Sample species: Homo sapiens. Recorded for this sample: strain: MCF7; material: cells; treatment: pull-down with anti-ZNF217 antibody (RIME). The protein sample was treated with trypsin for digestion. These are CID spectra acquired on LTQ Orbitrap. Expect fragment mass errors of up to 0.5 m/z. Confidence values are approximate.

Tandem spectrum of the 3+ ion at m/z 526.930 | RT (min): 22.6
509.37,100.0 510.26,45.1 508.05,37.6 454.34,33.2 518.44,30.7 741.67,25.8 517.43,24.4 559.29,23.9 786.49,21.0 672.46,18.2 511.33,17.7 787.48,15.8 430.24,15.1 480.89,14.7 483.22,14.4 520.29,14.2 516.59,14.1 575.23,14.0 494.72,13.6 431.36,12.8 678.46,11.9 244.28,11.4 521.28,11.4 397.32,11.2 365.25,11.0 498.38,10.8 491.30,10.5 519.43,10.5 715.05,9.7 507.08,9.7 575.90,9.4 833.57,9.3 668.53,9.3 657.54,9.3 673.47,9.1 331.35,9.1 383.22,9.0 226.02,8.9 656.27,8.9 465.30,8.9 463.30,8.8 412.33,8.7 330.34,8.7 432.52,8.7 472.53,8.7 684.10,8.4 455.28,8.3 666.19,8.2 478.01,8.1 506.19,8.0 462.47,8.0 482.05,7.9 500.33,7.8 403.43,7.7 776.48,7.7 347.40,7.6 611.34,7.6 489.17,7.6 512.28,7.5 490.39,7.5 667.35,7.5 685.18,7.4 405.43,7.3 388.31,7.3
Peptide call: PPDGSTTHNLEVSPK
Assignment confidence: secure
Mods: none; Calculated mass: 1577.7686 Da; Intensity explained: 26%; Backbone bonds with an ion: 8 of 14; Taxon: Homo sapiens; Specificity: one end was not made by the enzyme; Stretches of unproven order: P2-T7, P14-K15
What each peak is: 454.34 (b5 or b9(2+)), 741.67 (y14(2+)), 559.29 (y5), 786.49 (y7), 672.46 (y6), 430.24 (y4), 575.23 (b11(2+)), 244.28 (y2), 397.32 (b8(2+)), 668.53 (b13(2+)), 673.47 (y6 M+1), 331.35 (y3), 656.27 (b7), 412.33 (y4-H2O), 462.47 (y8(2+) or y13(3+)), 388.31 (b8-H2O(2+))